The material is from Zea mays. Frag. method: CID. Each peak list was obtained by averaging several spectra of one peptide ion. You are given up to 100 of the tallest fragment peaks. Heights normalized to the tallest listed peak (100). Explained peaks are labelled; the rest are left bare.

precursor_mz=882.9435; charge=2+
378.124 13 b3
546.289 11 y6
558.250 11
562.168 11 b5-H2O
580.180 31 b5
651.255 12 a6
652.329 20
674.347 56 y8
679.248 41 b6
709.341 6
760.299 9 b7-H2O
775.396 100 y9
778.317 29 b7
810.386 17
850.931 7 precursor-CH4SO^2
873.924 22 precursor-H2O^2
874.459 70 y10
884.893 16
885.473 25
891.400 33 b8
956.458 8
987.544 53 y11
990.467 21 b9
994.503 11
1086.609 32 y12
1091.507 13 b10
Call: M(+15.99)ETSDVVLVTGATGGVGR
Est. probability: 90%
Chemical formula: C72H125N21O28S; Matched intensity: 83%; Bonds covered: 8 of 17; Stretches of unproven order: M1-T3, S4-D5, G11-A12, T13-R18